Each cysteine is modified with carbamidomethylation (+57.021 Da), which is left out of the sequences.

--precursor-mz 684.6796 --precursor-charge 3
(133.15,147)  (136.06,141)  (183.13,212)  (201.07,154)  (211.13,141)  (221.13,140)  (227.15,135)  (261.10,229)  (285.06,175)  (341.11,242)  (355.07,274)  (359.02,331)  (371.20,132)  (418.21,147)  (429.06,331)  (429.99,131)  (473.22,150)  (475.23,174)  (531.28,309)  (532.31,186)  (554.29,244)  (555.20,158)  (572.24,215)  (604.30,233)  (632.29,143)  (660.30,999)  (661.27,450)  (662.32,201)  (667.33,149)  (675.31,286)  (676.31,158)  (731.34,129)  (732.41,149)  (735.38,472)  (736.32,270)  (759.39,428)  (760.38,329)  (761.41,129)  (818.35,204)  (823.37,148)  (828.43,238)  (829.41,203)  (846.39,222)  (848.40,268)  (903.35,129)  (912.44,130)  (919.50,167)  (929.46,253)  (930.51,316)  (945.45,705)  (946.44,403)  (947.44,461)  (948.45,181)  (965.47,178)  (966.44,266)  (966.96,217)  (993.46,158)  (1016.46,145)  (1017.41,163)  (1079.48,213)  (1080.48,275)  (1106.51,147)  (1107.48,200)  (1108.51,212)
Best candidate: RFNIEVSTCPIMETLNK (firm)
Modifications: only the fixed ones
Backbone bonds with an ion: 12 of 16
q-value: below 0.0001
Protein match: Aminotransferase, class V (Tery_0185, Q119Z8)
Residues: 128-144
What each peak is: y2 at 261.10 | b3 at 418.21 | y8^2 at 473.22 | y4 at 475.23 | b4 at 531.28 | b9^2 at 554.29 | y5 at 604.30 | a5 at 632.29 | b5 at 660.30 | b5 M+1 at 661.27 | a6 at 731.34 | y6 at 735.38 | y6 M+1 at 736.32 | b6 at 759.39 | y14^2 or a7 at 818.35 | b7-H2O at 828.43 | b7 at 846.39 | y7 at 848.40 | b8-H2O at 929.46 | y8 at 945.45 | y8 M+1 at 946.44 | b8 at 947.44 | b9 at 1107.48

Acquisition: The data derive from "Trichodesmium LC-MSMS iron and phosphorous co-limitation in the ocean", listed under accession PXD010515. organism=Trichodesmium erythraeum IMS101. Experimental condition: strain: IMS101. The protease used was trypsin. Mass spectrometer used: Orbitrap Fusion. Fragments were measured at unit resolution, so match them within 0.5 m/z.